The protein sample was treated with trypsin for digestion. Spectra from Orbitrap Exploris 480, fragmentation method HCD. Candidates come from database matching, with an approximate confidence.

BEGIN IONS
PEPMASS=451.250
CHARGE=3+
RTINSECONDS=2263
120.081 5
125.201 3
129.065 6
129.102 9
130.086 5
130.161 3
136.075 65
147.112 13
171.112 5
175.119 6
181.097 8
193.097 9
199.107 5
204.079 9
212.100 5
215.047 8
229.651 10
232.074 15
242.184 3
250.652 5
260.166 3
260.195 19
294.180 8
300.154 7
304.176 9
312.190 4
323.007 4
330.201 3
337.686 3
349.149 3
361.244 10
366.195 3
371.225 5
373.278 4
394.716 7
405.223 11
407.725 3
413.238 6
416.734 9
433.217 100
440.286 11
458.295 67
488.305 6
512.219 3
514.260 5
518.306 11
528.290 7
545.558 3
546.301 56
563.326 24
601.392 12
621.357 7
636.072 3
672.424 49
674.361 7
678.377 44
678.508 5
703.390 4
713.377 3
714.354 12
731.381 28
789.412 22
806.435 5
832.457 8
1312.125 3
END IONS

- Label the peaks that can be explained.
  y1 147.112 | y2 260.195 | y3 361.244 | y4 458.295 | y4²⁺ 229.651 | y5 621.357 | y6 678.377 | y7 806.435 | b2 304.176 | b3 433.217 | b4 546.301 | b5 674.361 | b5²⁺ 337.686 | b6 731.381 | b6²⁺ 366.195 | y1-H2O 129.102 | y1-NH3 130.086 | y2-H2O 242.184 | y4-H2O 440.286 | y7-NH3 789.412 | y7-H2O²⁺ 394.716 | b4-H2O 528.290 | b6-H2O 713.377 | b6-NH3 714.354 | a3 405.223 | a4 518.306 | a6 703.390 | PT-CO internal 171.112 | PT-H2O internal 181.097 | PT internal 199.107 | PTL-H2O internal 294.180 | PTL internal 312.190 | QGY internal 349.149 | imm. F 120.081 | imm. Y 136.075

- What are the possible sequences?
  #1 RFEIQGYPTLK 0.99